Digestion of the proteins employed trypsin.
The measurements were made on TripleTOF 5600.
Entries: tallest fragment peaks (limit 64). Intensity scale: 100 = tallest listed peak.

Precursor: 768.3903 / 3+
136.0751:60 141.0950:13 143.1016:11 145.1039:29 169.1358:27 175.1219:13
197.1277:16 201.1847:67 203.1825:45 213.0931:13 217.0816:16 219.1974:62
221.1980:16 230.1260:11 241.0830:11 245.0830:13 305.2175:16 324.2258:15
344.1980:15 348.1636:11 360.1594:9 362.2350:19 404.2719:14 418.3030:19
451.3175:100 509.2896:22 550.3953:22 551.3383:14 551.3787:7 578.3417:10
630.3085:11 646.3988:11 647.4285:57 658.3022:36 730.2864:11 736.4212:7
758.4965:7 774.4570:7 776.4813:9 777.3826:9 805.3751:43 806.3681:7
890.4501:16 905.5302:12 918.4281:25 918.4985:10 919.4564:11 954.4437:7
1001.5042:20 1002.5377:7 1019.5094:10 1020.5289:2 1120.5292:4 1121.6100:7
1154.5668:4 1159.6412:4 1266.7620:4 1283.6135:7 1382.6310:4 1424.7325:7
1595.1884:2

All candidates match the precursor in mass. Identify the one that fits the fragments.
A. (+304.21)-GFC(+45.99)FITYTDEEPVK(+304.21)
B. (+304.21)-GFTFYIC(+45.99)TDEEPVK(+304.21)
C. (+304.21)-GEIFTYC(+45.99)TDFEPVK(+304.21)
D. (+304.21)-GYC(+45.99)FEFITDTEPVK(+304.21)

Final answer: A, (+304.21)-GFC(+45.99)FITYTDEEPVK(+304.21).

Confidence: 99%
Interpreted peaks: 451.3175 = y1 +K(+304.21) | 550.3953 = y2 +V | 647.4285 = y3 +P | 324.2258 = y3^2 | 776.4813 = y4 +E | 905.5302 = y5 +E | 1121.6100 = y7 +TD | 362.2350 = b1 +(+304.21)-G | 658.3022 = b3 +FC(+45.99) | 805.3751 = b4 +F | 1019.5094 = b6 +IT | 1283.6135 = b8 +YT | 1002.5377 = y6-18 | 1001.5042 = b6-18 | 630.3085 = a3 | 777.3826 = a4 | 136.0751 = Imm-Y